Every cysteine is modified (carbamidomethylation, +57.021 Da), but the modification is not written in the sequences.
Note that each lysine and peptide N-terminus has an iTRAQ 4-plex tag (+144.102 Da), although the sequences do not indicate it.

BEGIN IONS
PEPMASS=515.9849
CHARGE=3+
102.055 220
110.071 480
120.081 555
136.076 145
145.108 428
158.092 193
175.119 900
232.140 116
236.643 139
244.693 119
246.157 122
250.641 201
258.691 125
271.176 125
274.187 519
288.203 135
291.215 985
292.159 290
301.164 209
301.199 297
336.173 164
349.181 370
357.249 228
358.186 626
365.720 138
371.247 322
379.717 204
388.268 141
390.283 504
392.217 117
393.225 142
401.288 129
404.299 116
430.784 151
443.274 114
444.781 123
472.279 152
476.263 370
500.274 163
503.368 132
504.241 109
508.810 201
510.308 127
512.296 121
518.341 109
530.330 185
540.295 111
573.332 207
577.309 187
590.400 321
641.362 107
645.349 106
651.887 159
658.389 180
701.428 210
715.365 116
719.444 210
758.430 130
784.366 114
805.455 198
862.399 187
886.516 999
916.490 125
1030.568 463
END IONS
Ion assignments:
- 175.12: y1
- 288.20: y2
- 401.29: y3
- 530.33: y4
- 658.39: y5
- 805.46: y6
- 1030.57: y8
- 651.89: y9^2
- 258.69: b2^2
- 371.25: b4^2
- 444.78: b5^2
- 508.81: b6^2
- 573.33: b7^2
- 158.09: y1-NH3
- 271.18: y2-NH3
- 641.36: y5-NH3
- 916.49: y7-NH3
- 510.31: parent-NH3^3
- 102.06: Imm-E
- 120.08: Imm-F
- 145.11: whole tag
Peptide: VKPQFQEILR
Assignment confidence: 99%
Other candidates: none
Elemental formula: C66[13C]6H120N18[15N]2O17; Mass error: +3.0 ppm; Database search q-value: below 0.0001; From protein: RAB11-binding protein RELCH (Relch, Q148V7); Position in protein: 878-887; Organism: Mus musculus; Observed mass: 1544.933 Da

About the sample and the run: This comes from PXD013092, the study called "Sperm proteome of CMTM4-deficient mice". Origin (species): Mus musculus. Pooled sperm proteins reduced with DTT, alkylated with iodoacetamide, trypsin digested overnight, iTRAQ labelled; analysed on a Q Exactive. Recorded for this sample: material: sperm; itraq mix: Cmtm4 knockout and wild type. Proteolysis was carried out with trypsin. Data were collected on Q Exactive.